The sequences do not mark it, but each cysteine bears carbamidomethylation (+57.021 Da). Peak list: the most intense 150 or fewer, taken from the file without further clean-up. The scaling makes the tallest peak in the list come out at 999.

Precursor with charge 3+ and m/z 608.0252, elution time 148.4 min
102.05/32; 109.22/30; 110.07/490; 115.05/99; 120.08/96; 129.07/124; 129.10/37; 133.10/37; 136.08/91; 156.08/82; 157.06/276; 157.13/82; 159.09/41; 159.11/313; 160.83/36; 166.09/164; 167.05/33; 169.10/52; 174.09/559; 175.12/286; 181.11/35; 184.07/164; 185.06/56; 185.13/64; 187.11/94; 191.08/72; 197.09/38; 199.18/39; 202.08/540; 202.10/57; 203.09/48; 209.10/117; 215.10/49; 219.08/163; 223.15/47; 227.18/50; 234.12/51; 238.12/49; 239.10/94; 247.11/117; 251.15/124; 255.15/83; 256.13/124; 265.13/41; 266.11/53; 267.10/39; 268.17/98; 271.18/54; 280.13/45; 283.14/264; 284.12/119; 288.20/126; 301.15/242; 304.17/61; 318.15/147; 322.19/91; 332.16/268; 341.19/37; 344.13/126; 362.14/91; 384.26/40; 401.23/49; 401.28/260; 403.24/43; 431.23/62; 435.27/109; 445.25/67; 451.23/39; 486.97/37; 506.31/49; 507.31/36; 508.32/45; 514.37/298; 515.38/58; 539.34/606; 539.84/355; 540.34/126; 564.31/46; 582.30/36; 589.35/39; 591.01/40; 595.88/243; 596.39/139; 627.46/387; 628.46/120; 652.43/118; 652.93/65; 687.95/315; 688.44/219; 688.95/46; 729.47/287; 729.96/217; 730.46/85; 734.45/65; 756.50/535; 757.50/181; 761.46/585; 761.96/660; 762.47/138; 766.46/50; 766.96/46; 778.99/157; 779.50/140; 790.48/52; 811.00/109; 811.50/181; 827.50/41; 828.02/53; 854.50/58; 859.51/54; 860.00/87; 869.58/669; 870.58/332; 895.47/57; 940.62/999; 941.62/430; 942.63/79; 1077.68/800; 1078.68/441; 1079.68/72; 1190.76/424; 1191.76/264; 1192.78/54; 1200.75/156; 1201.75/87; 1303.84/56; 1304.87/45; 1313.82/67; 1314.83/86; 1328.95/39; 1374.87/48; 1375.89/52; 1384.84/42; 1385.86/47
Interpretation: NSVM[+15.9949]AILHALELLLIR
Probability: 99%
Alternative assignments: none found
Theoretical neutral mass: 1821.0546 Da
Backbone bonds with an ion: 15 of 15
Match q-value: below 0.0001
From protein: N-fatty-acyl-amino acid synthase/hydrolase PM20D1 (Pm20d1, Q8C165)
Position in protein: 160-175
Organism: Mus musculus
Neutral mass: 1821.054 Da
Stretches of unproven order: none
Identified fragments: 102.05 imm. E | 110.07 imm. H | 157.13 int. AI-CO | 159.11 int. SV-CO | 169.10 int. SV-H2O | 174.09 a2 | 175.12 y1 | 181.11 int. HA-CO | 184.07 b2-H2O | 185.06 b2-NH3 | 185.13 int. AI | 187.11 int. SV | 191.08 int. M[+15.9949]A-CO | 199.18 int. IL-CO | 202.08 b2 | 203.09 b2 M+1 | 209.10 int. HA | 219.08 int. M[+15.9949]A | 223.15 int. LH-CO | 227.18 int. IL | 247.11 int. VM[+15.9949] | 251.15 int. LH | 271.18 y2-NH3 | 283.14 b3-H2O | 284.12 b3-NH3 | 288.20 y2 | 301.15 b3 | 318.15 int. VM[+15.9949]A | 322.19 int. LHA | 332.16 int. M[+15.9949]AI | 384.26 y3-NH3 | 401.28 y3 | 431.23 int. VM[+15.9949]AI | 435.27 int. AILH | 445.25 int. M[+15.9949]AIL | 451.23 int. HALE | 514.37 y4 | 515.38 y4 M+1 | 539.34 y9(2+) | 539.84 y9(2+) M+1 | 540.34 y9(2+) M+2 | 595.88 y10(2+) | 596.39 y10(2+) M+1 | 627.46 y5 | 628.46 y5 M+1 | 652.43 y11(2+) | 652.93 y11(2+) M+1 | 687.95 y12(2+) | 688.44 y12(2+) M+1 | 729.47 y13-CH4SO(2+) | 756.50 y6 | 757.50 y6 M+1 | 761.46 y13(2+) | 761.96 y13(2+) M+1 | 762.47 y13(2+) M+2 | 778.99 y14-CH4SO(2+) | 779.50 y14-CH4SO(2+) M+1 | 811.00 y14(2+) | 811.50 y14(2+) M+1 | 854.50 y15(2+) | 869.58 y7 | 870.58 y7 M+1 | 940.62 y8 | 941.62 y8 M+1 | 942.63 y8 M+2 | 1077.68 y9 | 1078.68 y9 M+1 | 1079.68 y9 M+2 | 1190.76 y10 | 1191.76 y10 M+1 | 1303.84 y11 | 1374.87 y12

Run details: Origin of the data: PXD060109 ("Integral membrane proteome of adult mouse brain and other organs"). The material is from Mus musculus. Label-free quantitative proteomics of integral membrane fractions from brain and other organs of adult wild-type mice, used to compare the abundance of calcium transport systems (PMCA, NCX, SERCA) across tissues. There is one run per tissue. Sample conditions: genotype: wild type; material: kidney; extract: integral membrane fraction (carbonate-extracted); time: adult. Digestion of the proteins employed trypsin.